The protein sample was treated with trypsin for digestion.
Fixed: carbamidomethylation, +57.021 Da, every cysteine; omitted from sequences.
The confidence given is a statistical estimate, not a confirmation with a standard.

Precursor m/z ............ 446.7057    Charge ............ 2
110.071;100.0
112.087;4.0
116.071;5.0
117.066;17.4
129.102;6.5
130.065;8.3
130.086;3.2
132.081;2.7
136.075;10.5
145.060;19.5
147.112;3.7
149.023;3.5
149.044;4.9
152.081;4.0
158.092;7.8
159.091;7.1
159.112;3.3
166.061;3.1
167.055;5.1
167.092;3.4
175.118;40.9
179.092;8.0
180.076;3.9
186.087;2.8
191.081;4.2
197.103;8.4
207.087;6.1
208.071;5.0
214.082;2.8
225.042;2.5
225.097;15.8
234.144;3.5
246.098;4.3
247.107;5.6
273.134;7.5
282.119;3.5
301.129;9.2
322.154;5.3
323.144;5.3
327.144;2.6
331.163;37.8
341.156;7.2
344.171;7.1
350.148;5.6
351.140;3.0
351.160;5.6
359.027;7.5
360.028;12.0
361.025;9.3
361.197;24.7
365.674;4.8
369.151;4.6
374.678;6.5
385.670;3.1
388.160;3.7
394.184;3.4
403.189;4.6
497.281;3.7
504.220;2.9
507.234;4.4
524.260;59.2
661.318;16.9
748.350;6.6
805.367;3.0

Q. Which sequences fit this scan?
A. {"SGSHYWR": "firm"}

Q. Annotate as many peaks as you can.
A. 110.07 immonium H, 112.09 immonium R-NH3, 117.07 a2, 136.08 immonium Y, 145.06 b2, 158.09 y1-NH3, 159.09 immonium W, 175.12 y1, 197.10 internal SH-CO, 207.09 internal SH-H2O, 214.08 b3-H2O, 225.10 internal SH, 273.13 internal HY-CO, 282.12 internal GSH, 301.13 internal HY, 322.15 internal YW-CO, 331.16 y4^2+, 341.16 a4, 344.17 y2-NH3, 350.15 internal YW, 351.14 b4-H2O, 361.20 y2, 365.67 y5-H2O^2+, 369.15 b4, 374.68 y5^2+, 388.16 internal SHY, 394.18 y6-H2O^2+, 403.19 y6^2+, 507.23 y3-NH3, 524.26 y3, 661.32 y4, 748.35 y5, 805.37 y6

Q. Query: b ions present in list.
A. b2 and b4.